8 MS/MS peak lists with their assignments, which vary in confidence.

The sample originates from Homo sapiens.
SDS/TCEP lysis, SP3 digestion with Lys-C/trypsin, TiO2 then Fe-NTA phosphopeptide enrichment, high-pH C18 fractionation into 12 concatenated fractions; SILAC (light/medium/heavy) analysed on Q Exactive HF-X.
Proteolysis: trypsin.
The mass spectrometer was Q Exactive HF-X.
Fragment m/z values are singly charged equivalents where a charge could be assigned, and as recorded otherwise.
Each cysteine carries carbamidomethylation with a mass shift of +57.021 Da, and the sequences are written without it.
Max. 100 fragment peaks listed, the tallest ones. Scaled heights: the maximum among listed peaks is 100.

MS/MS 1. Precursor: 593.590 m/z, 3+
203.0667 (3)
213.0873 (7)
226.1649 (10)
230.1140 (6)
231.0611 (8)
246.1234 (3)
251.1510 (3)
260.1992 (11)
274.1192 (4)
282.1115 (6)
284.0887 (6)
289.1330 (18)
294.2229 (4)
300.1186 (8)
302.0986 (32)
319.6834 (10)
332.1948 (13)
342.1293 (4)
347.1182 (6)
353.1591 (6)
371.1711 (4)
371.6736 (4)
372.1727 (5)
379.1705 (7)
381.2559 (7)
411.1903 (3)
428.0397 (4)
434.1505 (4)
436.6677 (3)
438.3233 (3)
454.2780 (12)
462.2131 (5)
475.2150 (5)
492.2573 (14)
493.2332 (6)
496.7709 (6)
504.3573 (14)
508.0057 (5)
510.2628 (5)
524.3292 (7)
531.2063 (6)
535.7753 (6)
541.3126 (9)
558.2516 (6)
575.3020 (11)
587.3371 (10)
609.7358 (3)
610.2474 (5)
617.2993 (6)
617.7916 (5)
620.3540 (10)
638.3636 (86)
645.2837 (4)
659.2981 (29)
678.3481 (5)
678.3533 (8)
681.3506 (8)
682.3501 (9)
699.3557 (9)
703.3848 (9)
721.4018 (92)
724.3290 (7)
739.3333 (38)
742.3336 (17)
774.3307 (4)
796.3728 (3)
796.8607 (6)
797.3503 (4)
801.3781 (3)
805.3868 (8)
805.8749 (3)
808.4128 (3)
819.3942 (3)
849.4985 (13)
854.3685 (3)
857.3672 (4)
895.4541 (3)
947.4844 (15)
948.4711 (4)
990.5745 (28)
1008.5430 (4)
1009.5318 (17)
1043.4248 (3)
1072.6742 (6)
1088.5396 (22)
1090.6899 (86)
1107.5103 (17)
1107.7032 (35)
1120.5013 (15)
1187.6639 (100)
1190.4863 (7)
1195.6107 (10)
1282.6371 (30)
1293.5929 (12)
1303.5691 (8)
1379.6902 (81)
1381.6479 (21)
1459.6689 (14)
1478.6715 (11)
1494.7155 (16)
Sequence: ADDPSWCKT[+79.9663]PSGHIK
Certainty: 0.99
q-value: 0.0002; Protein's organism: Homo sapiens
Matched peaks:
  721.4018 y7-H3PO4+
  638.3636 y6+
  1379.6902 y12-H3PO4+
  739.3333 y12++
  302.0986 b3+
  1282.6371 y11-H3PO4+
  659.2981 internal PSWCK
  289.1330 internal CK
  1009.5318 y9-H3PO4+
  1107.5103 y9+
  1494.7155 y13-H3PO4+
  947.4844 y8+
  1459.6689 y12-H2O+
  492.2573 internal PSGHI
  849.4985 y8-H3PO4+
  454.2780 y4+
  1293.5929 y10+
  260.1992 y2+
  620.3540 y6-H2O+
  1195.6107 y10-H3PO4+
  319.6834 y6++
  541.3126 y5+
  805.3868 y14-H3PO4++
  231.0611 internal DD
  300.1186 internal DPS
  213.0873 internal DP
  347.1182 internal WC
  284.0887 b3-H2O+
  493.2332 y12+++
  282.1115 internal DPS-H2O
  531.2063 internal PSWC
  796.8607 y13++
  475.2150 internal WCK
  371.1711 internal PSW
  434.1505 internal SWC
  274.1192 internal SW
  1043.4248 b9-H3PO4+
  251.1510 internal HI
  203.0667 internal DD-CO
  854.3685 y14++
  246.1234 internal SW-CO
  801.3781 y7-H2O+
  819.3942 y7+

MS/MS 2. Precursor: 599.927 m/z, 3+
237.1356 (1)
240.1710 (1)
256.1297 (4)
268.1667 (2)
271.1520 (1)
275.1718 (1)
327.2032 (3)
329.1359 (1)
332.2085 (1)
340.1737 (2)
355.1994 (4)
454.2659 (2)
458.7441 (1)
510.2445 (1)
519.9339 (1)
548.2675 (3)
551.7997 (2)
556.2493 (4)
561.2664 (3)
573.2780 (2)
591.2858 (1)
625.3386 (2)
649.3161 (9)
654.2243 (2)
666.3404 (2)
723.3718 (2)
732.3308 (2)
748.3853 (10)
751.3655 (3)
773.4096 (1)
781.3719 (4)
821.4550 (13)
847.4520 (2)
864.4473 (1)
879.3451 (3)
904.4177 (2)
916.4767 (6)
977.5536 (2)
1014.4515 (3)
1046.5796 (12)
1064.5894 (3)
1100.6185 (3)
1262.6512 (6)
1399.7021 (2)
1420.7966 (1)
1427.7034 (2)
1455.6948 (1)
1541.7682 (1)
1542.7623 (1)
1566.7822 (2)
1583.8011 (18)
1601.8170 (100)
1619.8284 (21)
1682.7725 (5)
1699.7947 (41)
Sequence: RNS[+79.9663]TDS[+79.9663]RPVSVTYR
Certainty: 0.85
Other candidates: something else (prob. 0.15)
Protein's organism: Homo sapiens
Matched peaks:
  821.4550 y7+
  1046.5796 y9-H3PO4+
  1262.6512 y11-H3PO4+
  556.2493 b5-H3PO4+
  879.3451 b7-H3PO4+
  654.2243 b5+
  625.3386 y5+
  340.1737 b3-H3PO4+
  977.5536 y8+
  271.1520 b2+

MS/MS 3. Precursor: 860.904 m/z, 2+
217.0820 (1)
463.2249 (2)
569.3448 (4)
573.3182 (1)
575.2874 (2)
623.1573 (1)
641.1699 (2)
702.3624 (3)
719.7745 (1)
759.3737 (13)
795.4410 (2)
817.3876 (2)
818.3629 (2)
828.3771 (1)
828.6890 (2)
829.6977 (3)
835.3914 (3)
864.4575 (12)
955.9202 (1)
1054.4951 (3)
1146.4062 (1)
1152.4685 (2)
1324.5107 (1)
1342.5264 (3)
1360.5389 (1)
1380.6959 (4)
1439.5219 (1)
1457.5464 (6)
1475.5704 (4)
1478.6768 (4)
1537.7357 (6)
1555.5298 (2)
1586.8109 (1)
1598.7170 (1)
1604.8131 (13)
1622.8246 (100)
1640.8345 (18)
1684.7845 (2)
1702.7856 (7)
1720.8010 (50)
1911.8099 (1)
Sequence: LEGIRPES[+79.9663]PAQGSGSR
Certainty: 0.90
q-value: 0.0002; Protein's organism: Homo sapiens
Matched peaks:
  1720.8010 precursor+
  759.3737 y8+
  864.4575 b8-H3PO4+
  1380.6959 y14-H3PO4+
  1478.6768 y14+
  569.3448 b5+
  1054.4951 y11-H3PO4+
  1152.4685 y11+
  795.4410 b7+
  463.2249 y5+

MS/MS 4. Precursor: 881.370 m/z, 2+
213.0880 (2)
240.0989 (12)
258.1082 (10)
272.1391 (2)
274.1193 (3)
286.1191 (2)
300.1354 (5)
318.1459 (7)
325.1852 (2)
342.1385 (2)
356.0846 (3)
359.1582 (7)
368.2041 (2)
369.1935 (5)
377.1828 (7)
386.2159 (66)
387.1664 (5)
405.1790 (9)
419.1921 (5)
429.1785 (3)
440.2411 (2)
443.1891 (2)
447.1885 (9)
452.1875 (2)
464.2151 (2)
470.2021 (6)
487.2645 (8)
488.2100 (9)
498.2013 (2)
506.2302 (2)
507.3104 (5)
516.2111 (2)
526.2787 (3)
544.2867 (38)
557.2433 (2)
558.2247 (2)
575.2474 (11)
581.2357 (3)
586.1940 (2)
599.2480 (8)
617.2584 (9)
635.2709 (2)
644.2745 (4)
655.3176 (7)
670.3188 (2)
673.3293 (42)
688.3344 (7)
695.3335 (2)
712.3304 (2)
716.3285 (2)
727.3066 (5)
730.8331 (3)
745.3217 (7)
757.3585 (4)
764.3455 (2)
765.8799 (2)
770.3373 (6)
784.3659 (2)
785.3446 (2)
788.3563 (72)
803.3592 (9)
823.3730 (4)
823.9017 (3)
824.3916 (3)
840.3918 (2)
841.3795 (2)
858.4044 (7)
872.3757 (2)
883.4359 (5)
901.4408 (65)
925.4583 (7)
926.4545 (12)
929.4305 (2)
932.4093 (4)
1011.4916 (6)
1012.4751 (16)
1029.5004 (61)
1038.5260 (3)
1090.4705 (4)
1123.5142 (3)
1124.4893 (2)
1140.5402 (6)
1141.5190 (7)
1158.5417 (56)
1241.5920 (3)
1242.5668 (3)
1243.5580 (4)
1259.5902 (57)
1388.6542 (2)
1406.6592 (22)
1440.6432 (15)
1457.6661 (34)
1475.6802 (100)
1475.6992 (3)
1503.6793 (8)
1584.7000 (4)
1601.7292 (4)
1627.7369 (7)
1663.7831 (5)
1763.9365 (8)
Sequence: TSS[+79.9663]FTEQLDEGTPNR
Certainty: 0.55
Other candidates: TS[+79.9663]SFTEQLDEGTPNR (prob. 0.35); T[+79.9663]SSFTEQLDEGTPNR (prob. 0.10)
The peaks do not settle the modification site.
Protein's organism: Homo sapiens
Matched peaks (top candidate):
  1475.6802 y13-H3PO4+
  788.3563 y7+
  386.2159 y3+
  901.4408 y8+
  1029.5004 y9+
  1259.5902 y11+
  1158.5417 y10+
  673.3293 y6+
  544.2867 y5+
  1406.6592 y12+
  1012.4751 y9-NH3+
  258.1082 b3-H3PO4+
  405.1790 b4-H3PO4+
  487.2645 y4+
  655.3176 y6-H2O+
  359.1582 internal TEQ
  1141.5190 y10-NH3+
  1140.5402 y10-H2O+
  1011.4916 y9-H2O+
  369.1935 y3-NH3+
  883.4359 y8-H2O+
  1242.5668 y11-NH3+
  356.0846 b3+
  526.2787 y5-H2O+
  586.1940 b5-H2O+
  1388.6542 y12-H2O+
  506.2302 b5-H3PO4+
  872.3757 precursor-H2O++
  368.2041 y3-H2O+
  272.1391 y2-NH3+
  635.2709 b6-H3PO4+

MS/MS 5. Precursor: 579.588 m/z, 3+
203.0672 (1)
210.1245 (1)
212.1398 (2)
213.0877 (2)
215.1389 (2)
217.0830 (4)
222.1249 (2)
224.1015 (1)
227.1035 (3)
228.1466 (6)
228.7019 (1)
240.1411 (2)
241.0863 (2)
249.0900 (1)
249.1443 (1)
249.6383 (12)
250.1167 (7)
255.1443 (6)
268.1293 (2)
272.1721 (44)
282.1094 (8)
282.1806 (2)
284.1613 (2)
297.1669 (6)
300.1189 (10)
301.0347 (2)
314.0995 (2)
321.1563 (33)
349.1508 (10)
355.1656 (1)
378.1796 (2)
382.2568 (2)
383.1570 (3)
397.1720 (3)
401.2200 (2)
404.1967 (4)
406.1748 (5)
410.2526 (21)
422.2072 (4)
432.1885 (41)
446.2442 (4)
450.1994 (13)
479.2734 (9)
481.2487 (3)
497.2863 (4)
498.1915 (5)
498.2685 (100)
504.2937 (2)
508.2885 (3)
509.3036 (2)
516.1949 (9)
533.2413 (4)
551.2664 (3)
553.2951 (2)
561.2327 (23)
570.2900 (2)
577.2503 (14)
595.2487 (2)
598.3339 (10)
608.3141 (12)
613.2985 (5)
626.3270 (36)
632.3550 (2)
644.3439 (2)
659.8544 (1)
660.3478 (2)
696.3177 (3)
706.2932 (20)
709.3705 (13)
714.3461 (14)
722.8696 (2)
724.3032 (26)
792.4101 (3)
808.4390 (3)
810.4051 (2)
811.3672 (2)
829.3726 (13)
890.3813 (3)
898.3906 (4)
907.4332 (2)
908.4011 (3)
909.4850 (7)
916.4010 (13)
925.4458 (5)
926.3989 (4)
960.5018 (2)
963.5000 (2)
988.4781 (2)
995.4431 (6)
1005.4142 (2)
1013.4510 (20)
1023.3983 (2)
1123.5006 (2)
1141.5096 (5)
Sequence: RAS[+79.9663]ISEPSDTDPEPR
Certainty: 0.98
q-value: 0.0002; Protein's organism: Homo sapiens
Matched peaks:
  498.2685 y4+
  272.1721 y2+
  626.3270 b6-H3PO4+
  724.3032 b6+
  410.2526 b4-H3PO4+
  706.2932 b6-H2O+
  1013.4510 y9+
  714.3461 y6+
  577.2503 b5-H2O+
  450.1994 y8-NH3++
  829.3726 y7+
  916.4010 y8+
  249.6383 y4++
  300.1189 internal PSD
  516.1949 internal PSDTD
  282.1094 internal PSD-H2O
  228.1466 b2+
  255.1443 y2-NH3+
  297.1669 b3-H3PO4+
  995.4431 y9-H2O+
  925.4458 b9-H3PO4+
  613.2985 y5+
  1141.5096 b11-H3PO4+
  898.3906 y8-H2O+
  217.0830 internal SE
  497.2863 b5-H3PO4+
  227.1035 internal EP
  908.4011 b8+
  481.2487 y4-NH3+
  890.3813 b8-H2O+
  401.2200 y3+
  1023.3983 b9+
  811.3672 y7-H2O+
  810.4051 b8-H3PO4+
  1005.4142 b9-H2O+
  213.0877 internal DP
  249.1443 b5-H3PO4++
  203.0672 internal SD

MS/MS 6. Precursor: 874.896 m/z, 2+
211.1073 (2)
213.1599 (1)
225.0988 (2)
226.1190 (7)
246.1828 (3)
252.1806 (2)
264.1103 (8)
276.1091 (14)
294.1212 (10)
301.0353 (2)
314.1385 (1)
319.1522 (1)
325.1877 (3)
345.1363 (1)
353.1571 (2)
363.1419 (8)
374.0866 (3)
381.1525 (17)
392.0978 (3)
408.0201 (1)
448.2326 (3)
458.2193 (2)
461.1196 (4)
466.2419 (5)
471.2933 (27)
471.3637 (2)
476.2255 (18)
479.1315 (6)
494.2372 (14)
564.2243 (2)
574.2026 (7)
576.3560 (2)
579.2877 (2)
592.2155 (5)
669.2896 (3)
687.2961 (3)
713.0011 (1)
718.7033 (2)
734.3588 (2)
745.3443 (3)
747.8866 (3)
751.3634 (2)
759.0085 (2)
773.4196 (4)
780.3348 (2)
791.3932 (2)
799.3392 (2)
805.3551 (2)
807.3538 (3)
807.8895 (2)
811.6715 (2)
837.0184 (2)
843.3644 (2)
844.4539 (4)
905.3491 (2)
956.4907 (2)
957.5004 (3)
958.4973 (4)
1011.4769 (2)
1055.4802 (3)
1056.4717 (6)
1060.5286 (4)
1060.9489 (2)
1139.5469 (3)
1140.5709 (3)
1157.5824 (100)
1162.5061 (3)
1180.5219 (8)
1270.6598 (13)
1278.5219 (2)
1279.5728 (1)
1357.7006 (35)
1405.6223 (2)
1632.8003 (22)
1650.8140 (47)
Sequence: S[+79.9663]SHSLPSEASSQPQVK
Certainty: 0.95
Other candidates: SS[+79.9663]HSLPSEASSQPQVK (prob. 0.05)
The peaks do not settle the modification site.
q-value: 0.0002; Protein's organism: Homo sapiens
Matched peaks (top candidate):
  1157.5824 y11+
  1357.7006 y13+
  471.2933 y4+
  381.1525 b4-H3PO4+
  494.2372 b5-H3PO4+
  1270.6598 y12+
  294.1212 b3-H3PO4+
  1180.5219 b12-H3PO4+
  574.2026 b5-H2O+
  226.1190 internal QP
  479.1315 b4+
  592.2155 b5+
  844.4539 y8+
  773.4196 y7+
  461.1196 b4-H2O+
  1060.5286 y10+
  392.0978 b3+
  747.8866 y14++
  374.0866 b3-H2O+
  246.1828 y2+
  325.1877 internal PQV
  807.3538 b8-H3PO4+
  1140.5709 y11-NH3+
  225.0988 internal SH
  905.3491 b8+
  1278.5219 b12+
  579.2877 y11++
  791.3932 y15++
  1405.6223 b14-H3PO4+
  314.1385 internal PSE

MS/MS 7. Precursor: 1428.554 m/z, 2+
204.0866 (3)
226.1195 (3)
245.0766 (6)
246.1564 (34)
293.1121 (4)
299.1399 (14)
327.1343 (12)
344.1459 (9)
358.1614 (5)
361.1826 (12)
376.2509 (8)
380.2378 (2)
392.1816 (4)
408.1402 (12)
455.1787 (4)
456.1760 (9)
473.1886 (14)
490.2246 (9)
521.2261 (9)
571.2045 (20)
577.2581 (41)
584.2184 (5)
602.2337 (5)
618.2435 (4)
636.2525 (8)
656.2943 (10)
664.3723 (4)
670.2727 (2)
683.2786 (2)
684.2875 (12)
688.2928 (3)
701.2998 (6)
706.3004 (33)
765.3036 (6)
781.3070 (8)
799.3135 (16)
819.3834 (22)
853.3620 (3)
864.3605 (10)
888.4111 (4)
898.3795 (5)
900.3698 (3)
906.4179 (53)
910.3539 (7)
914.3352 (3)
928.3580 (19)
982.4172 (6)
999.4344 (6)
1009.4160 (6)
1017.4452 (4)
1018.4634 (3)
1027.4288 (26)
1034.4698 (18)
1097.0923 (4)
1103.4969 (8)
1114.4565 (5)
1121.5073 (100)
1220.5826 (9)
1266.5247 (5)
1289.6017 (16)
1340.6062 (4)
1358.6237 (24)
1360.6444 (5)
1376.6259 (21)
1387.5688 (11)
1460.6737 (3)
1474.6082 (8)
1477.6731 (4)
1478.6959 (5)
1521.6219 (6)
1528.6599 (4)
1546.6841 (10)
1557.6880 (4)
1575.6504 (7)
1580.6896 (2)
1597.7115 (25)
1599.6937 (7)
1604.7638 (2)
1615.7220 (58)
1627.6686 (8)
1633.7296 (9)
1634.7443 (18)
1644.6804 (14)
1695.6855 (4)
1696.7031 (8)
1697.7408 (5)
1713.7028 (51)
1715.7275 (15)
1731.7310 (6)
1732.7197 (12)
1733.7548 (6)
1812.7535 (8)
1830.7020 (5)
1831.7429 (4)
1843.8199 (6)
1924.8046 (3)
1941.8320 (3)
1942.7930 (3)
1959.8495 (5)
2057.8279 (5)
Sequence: YYEDLDEVSS[+79.9663]TSS[+79.9663]VSQSLESEDAR
Certainty: 0.95
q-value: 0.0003; Protein's organism: Homo sapiens
Matched peaks:
  1121.5073 y10+
  906.4179 y8+
  577.2581 y5+
  246.1564 y2+
  706.3004 y6+
  1027.4288 b8+
  819.3834 y7+
  1376.6259 y13-H3PO4+
  571.2045 b4+
  928.3580 b7+
  1034.4698 y9+
  1289.6017 y12-H3PO4+
  799.3135 b6+
  1644.6804 y15-H3PO4+
  299.1399 a2+
  473.1886 internal EDLD
  408.1402 internal YED
  327.1343 b2+
  684.2875 b5+
  361.1826 y3+
  1387.5688 y12+
  656.2943 a5+
  490.2246 y4+
  344.1459 internal DLD
  1220.5826 y11+
  521.2261 internal YEDL
  456.1760 b3+
  1474.6082 y13+
  1103.4969 y10-H2O+
  781.3070 b6-H2O+
  1575.6504 y14+
  910.3539 b7-H2O+
  1009.4160 b8-H2O+
  245.0766 internal ED
  999.4344 a8+
  358.1614 internal EDL
  1114.4565 b9+
  1477.6731 y14-H3PO4+
  293.1121 internal YE
  888.4111 y8-H2O+
  1017.4452 y9-NH3+
  688.2928 y6-H2O+

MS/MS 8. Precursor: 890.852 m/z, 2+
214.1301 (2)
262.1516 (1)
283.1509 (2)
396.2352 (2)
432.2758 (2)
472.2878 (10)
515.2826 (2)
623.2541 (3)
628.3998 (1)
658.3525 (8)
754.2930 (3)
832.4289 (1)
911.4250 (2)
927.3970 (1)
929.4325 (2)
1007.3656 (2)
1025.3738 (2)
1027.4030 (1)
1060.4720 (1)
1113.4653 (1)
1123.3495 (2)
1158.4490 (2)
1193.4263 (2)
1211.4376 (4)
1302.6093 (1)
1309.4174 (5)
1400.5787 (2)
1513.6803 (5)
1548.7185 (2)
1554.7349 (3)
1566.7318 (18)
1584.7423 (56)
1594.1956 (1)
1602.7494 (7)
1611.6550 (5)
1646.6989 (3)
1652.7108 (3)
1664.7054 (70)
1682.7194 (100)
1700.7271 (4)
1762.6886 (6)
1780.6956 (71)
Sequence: RGS[+79.9663]LEMSS[+79.9663]DGEPLSR
Certainty: 0.55
Other candidates: RGS[+79.9663]LEMS[+79.9663]SDGEPLSR (prob. 0.35)
The peaks do not settle the modification site.
Protein's organism: Homo sapiens
Matched peaks (top candidate):
  1780.6956 precursor+
  472.2878 y4+
  658.3525 y6+
  1309.4174 b11+
  1211.4376 b11-H3PO4+
  754.2930 b6+
  623.2541 b5+
  1025.3738 b9-H3PO4+
  214.1301 b2+
  1123.3495 b9+
  396.2352 b4-H3PO4+
  1158.4490 y10+
  283.1509 b3-H3PO4+
  929.4325 y9-H3PO4+
  1400.5787 y12+
  1060.4720 y10-H3PO4+
  262.1516 y2+
  1027.4030 y9+
  1302.6093 y12-H3PO4+